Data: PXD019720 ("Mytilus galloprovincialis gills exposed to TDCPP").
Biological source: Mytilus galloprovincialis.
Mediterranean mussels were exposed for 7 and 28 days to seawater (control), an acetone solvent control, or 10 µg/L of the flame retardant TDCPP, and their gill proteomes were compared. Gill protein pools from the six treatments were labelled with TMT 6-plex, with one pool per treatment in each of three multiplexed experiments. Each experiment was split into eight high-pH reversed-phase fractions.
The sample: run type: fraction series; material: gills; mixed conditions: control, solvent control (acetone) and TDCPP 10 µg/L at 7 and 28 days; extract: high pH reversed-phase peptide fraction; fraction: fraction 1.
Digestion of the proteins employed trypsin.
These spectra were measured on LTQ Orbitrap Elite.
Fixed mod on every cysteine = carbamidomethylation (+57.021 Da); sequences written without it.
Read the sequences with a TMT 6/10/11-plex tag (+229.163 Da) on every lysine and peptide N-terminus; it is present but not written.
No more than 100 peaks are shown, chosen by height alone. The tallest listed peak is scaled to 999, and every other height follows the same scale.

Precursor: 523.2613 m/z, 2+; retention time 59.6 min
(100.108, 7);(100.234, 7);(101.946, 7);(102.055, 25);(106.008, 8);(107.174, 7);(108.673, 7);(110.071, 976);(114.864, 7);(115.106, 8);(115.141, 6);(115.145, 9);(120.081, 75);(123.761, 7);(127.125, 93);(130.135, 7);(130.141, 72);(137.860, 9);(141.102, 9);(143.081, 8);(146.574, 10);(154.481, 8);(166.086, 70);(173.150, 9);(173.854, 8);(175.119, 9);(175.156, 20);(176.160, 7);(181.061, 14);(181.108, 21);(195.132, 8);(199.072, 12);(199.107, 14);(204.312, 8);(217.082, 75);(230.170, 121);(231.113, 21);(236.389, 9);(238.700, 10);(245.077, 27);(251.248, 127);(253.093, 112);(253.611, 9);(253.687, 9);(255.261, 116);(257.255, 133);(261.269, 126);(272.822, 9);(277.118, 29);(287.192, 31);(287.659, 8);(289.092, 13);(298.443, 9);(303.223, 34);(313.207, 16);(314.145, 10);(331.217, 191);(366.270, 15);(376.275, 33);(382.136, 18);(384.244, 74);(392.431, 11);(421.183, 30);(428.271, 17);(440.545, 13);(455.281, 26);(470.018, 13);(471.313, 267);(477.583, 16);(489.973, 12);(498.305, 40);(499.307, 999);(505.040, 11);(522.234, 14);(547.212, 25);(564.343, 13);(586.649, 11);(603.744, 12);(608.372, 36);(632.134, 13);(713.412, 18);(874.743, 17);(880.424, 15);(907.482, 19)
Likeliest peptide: TPAHDEF
Certainty: 0.35
Neutral mass: 1044.508 Da
Peaks accounted for: 166.086 = y1 | 547.212 = y4 | 331.217 = b1 | 428.271 = b2 | 499.307 = b3 | 277.118 = y2-H2O | 303.223 = a1 | 471.313 = a3 | 217.082 = internal DE-CO | 245.077 = internal DE | 253.093 = internal HD | 382.136 = internal HDE | 421.183 = internal PAHD | 102.055 = E immonium | 110.071 = H immonium | 120.081 = F immonium | 230.170 = intact tag | 127.125 = tag reporter | 130.135 = tag reporter | 130.141 = tag reporter